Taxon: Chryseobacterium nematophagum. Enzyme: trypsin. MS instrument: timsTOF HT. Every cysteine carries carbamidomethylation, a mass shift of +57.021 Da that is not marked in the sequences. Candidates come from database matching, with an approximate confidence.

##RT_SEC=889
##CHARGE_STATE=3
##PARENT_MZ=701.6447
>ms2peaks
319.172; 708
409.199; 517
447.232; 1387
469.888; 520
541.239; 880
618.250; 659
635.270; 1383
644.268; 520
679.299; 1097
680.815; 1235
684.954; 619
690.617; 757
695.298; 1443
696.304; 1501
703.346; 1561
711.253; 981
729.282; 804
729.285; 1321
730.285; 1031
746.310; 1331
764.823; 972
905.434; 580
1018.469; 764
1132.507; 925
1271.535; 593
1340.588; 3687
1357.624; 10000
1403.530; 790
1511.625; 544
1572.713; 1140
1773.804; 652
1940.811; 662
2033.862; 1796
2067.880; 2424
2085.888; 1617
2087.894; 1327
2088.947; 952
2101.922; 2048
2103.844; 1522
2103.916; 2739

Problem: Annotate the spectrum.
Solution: y3 +SGR (319.172), y4 +Q (447.232), y6 +QQ (703.346), y7++ +N (409.199), y9 +NS (1018.469), y10 +N (1132.507), y12 +PQ (1357.624), y14 +SQ (1572.713), y16 +SN (1773.804), b6 (618.250), b7 +Q (746.310), y12-NH3 (1340.588), b7-NH3 (729.282), b14-NH3 (1511.625), int PQNNS (541.239)

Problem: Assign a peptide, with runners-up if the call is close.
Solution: NNTSNSQPQNNSNQQQSGR
Confidence: almost certain
Could also be: n/a